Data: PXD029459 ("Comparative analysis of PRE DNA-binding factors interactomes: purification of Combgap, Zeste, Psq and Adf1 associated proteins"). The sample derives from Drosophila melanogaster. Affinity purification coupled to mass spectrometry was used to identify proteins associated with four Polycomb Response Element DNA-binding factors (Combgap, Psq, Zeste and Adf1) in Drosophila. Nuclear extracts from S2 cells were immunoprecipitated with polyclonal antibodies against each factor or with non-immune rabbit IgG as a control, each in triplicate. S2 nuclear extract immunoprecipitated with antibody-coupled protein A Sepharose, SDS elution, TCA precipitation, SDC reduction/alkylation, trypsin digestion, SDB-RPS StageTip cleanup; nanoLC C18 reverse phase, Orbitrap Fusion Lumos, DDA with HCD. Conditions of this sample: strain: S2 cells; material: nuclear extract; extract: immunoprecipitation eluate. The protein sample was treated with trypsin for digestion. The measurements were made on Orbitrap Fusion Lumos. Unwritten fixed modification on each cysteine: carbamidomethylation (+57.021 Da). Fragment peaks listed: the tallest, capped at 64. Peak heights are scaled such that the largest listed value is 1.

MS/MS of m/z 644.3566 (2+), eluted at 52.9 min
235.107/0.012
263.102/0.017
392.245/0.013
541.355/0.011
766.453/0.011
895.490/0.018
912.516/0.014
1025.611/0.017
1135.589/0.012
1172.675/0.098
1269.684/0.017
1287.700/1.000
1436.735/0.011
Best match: DFIELELRPR
Confidence: near certain, 99%
Modifications: none; Precursor mass error: +0.3 ppm; Intensity explained: 97%; Stretches of unproven order: L5-E6, L7-R10
Fragment annotation: y4 = 541.355; y6^2 = 392.245; y7 = 912.516; y8 = 1025.611; y9 = 1172.675; b2 = 263.102; y6-NH3 = 766.453; y7-NH3 = 895.490; a2 = 235.107; parent = 1287.700